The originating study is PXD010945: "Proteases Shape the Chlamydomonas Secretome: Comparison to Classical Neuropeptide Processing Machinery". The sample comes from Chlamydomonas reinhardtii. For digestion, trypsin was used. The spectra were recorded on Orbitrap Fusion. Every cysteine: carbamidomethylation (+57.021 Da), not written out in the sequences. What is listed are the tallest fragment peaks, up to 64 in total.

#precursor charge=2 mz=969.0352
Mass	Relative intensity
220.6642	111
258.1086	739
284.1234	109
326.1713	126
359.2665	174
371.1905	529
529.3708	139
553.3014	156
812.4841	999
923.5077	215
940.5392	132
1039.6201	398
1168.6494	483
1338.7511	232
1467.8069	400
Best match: GAELVEGLEVQPGEAVVIK (99%)
PTMs: none
Monoisotopic mass: 1936.0517 Da
Error: +2.1 ppm
Matched intensity: 92%
Protein's organism: Chlamydomonas reinhardtii
Observed mass: 1936.056 Da
Stretches of unproven order: G1-E3, G7-L8, P12-E14, A15-V16, V17-K19
Fragment ions: [(258.1086, "b3"), (284.1234, "internal PGE"), (359.2665, "y3"), (371.1905, "b4"), (529.3708, "y5"), (812.4841, "y8"), (923.5077, "y9-NH3"), (940.5392, "y9"), (1039.6201, "y10"), (1168.6494, "y11"), (1338.7511, "y13"), (1467.8069, "y14")]